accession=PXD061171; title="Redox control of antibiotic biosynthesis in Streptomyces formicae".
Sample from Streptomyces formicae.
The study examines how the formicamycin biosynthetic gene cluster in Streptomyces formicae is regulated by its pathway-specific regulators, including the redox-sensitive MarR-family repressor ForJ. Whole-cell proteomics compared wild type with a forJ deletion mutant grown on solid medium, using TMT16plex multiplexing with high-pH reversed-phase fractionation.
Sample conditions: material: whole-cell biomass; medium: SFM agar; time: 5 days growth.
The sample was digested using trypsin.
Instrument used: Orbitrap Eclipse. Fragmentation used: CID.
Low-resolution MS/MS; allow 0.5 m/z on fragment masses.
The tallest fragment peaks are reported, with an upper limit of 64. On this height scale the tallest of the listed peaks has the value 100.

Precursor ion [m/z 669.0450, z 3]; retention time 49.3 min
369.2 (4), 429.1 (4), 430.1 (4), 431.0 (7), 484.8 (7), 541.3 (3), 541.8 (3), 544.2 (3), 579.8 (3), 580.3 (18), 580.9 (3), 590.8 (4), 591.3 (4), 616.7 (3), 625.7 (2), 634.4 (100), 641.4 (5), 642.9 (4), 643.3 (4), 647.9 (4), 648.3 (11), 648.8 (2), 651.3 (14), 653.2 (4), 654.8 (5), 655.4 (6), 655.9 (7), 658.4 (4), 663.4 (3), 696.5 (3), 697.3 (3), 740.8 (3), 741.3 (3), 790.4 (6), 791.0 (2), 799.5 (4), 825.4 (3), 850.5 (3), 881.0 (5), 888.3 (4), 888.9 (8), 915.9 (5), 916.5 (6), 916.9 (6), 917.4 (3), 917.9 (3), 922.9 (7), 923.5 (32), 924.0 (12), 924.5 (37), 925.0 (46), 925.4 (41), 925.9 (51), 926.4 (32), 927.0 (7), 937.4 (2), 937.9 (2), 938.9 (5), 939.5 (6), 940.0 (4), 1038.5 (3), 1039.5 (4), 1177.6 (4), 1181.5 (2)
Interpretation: [TMTpro]-K[TMTpro]TENVETSVYAR
Confidence: high
PTMs: a TMTpro tag on the N-terminus and a TMTpro tag on K1 | Cleavages seen: 4 of 11 | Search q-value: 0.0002 | Protein's organism: Streptomyces formicae
Peak labels: y6 696.5; y7 825.4; y8 924.5; y9 1038.5; b6++ 655.4